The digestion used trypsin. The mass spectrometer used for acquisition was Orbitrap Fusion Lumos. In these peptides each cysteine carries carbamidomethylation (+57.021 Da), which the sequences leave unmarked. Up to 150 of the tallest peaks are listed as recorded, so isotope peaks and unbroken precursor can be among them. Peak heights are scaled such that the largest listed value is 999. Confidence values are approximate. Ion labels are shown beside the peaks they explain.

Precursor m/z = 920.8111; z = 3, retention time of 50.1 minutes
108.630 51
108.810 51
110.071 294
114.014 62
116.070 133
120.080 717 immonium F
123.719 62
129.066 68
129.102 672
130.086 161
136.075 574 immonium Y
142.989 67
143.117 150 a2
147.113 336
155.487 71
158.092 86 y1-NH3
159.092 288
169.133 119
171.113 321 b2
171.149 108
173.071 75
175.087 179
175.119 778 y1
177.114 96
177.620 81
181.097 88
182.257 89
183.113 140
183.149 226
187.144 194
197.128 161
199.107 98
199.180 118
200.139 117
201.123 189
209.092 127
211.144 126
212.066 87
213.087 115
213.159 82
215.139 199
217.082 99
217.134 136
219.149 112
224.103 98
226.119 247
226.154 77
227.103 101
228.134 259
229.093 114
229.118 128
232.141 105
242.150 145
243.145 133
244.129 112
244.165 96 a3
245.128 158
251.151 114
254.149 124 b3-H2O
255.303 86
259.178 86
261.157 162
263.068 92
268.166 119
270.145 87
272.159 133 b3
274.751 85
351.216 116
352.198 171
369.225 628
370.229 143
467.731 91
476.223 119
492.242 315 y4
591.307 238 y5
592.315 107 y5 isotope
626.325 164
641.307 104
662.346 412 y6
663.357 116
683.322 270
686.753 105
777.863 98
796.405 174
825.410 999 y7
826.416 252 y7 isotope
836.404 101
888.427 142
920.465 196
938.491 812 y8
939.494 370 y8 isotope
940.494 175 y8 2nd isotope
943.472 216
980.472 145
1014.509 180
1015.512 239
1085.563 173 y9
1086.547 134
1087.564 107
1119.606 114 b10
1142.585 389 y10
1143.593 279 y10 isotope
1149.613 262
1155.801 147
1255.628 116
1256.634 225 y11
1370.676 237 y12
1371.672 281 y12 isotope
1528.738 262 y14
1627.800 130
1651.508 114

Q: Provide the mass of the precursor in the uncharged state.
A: 2759.411 Da = 3 × (m/z − 1.00728).

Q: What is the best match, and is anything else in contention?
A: VATINKPFFTLSANNGFLYAVTTDR
Assignment confidence: 0.90

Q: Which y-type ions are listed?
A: y1, y4, y5, y6, y7, y8, y9, y10, y11, y12 and y14.

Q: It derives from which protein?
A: Fibronectin type-III domain-containing protein (CTM50_10130, A0A2D3NDB9), residues 178 to 202 (other genes whose proteins hold it: 12).